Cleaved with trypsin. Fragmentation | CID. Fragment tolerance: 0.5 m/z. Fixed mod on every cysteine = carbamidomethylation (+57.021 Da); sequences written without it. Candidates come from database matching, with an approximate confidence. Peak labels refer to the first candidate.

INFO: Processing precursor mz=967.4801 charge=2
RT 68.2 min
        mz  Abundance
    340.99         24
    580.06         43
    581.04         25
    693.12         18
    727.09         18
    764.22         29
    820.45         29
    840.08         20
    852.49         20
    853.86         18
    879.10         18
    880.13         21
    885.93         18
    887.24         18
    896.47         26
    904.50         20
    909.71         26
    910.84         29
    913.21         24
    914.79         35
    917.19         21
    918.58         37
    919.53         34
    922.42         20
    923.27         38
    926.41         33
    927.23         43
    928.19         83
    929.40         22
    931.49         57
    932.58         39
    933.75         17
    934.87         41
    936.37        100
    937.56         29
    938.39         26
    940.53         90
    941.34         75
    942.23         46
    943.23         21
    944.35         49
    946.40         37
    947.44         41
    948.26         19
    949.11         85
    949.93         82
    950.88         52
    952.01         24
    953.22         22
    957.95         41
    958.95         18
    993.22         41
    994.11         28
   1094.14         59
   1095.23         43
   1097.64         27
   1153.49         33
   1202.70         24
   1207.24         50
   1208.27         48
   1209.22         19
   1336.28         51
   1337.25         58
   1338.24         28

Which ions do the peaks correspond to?
y4: 580.06
y5: 693.12
y6: 764.22
y7: 879.10
y8: 993.22
y9: 1094.14
y10: 1207.24
y11: 1336.28
b7: 727.09
b8: 840.08
a9: 913.21
y8 13C: 994.11
y9 13C: 1095.23
y10 13C: 1208.27

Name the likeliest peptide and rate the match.
1. APDQSVELTNDAIEYLR (99%)

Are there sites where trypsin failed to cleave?
Zero missed sites.